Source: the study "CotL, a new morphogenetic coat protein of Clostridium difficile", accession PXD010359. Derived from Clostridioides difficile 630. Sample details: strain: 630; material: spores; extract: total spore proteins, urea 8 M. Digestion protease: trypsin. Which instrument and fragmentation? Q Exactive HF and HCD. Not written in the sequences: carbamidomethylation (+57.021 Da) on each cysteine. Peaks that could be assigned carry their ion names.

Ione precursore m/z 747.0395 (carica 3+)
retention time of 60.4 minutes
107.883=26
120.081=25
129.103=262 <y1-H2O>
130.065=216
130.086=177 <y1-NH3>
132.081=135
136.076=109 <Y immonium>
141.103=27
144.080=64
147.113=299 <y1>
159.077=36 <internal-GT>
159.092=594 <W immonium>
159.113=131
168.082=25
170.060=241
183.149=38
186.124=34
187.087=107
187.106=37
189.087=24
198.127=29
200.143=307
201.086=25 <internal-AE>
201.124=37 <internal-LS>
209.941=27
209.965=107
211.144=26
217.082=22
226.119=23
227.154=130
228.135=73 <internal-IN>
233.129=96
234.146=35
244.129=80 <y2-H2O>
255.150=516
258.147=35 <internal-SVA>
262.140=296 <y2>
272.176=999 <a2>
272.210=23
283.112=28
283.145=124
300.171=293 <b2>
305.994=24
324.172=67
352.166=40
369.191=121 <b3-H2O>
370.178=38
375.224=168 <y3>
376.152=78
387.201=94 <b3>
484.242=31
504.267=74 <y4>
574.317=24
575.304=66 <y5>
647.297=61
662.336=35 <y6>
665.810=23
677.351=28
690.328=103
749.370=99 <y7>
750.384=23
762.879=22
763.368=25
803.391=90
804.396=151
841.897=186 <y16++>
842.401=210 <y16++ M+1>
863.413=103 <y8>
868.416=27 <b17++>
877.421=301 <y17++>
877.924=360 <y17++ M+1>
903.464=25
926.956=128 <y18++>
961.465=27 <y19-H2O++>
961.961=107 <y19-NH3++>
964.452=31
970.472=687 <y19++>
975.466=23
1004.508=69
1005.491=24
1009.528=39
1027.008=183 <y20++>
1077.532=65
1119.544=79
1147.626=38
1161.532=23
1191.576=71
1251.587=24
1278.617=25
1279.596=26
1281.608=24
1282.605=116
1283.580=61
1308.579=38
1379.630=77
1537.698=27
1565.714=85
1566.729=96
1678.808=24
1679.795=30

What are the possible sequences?
WLSVAGTGDRGYINSSAEIDK
Est. probability: 0.99

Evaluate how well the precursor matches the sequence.
Referenced to the computed m/z of 747.0378, the error is +2.2 ppm.

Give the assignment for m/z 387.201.
m/z 387.201 corresponds to b3, i.e. the first 3 residues (WLS), charge 1+.

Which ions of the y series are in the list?
y1, y2, y3, y4, y5, y6, y7, y8, y16, y17, y18, y19 and y20.